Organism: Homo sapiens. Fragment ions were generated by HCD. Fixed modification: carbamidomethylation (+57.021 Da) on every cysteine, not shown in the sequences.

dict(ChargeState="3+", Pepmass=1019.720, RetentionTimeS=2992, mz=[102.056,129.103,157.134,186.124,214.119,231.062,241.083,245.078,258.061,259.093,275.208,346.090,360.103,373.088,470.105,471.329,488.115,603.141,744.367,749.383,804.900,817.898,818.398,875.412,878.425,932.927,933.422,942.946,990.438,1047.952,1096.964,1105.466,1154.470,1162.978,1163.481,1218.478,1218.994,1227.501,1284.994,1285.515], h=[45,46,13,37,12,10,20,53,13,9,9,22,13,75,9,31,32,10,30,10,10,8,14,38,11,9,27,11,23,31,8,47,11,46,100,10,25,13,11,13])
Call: EEDDDEDDDDDDFDDEEAEEKAPVKK [0.99]
PTMs: none | Chemical formula: C122H177N29O63 | Share of listed intensity explained: 68% | Bonds covered: 12 of 25 | From protein: Nucleophosmin (NPM1, P06748) | Taxon: Homo sapiens
Fragment annotation: y2 = 275.208, y4 = 471.329, y13++ = 744.367, y14++ = 817.898, y15++ = 875.412, y16++ = 932.927, y17++ = 990.438, y18++ = 1047.952, y19++ = 1105.466, y20++ = 1162.978, y21++ = 1227.501, b2 = 259.093, y1-H2O = 129.103, y20-NH3++ = 1154.470, y21-NH3++ = 1218.994, b2-H2O = 241.083, a1 = 102.056, int DD = 231.062, int ED = 245.078, int DDD = 346.090, int EDD = 360.103, y14++ M+1 = 818.398, y20++ M+1 = 1163.481